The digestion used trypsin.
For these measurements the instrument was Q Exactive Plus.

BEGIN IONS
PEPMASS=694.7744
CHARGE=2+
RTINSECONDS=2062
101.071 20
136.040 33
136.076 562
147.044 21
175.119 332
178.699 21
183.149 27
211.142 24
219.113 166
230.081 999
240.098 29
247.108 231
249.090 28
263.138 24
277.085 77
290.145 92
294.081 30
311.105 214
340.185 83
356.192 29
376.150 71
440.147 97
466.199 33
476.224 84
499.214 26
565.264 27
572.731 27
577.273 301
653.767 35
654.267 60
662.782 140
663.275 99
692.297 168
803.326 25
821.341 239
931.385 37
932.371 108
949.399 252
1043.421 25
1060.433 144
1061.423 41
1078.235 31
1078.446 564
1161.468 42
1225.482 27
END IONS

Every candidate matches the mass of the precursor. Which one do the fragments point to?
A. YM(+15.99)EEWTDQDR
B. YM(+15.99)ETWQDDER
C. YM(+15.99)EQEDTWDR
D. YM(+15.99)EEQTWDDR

C. Totals of matched b and y ions: 7 for A, 6 for B, 11 for C and 8 for D.

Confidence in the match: 0.99
Annotated peaks:
immonium Q	101.071
immonium Y	136.076
y1+	175.119
b2-CH4SO+	247.108
internal-M(+15.99)E-CO	249.090
internal-M(+15.99)E	277.085
y2+	290.145
b2+	311.105
b3-CH4SO+	376.150
b3+	440.147
y7-H2O++	466.199
y3+	476.224
y4+	577.273
y5+	692.297
y6-H2O+	803.326
y6+	821.341
y7-H2O+	931.385
y7-NH3+	932.371
y7+	949.399
y8-H2O+	1060.433
y8-NH3+	1061.423
y8+	1078.446
y9+	1225.482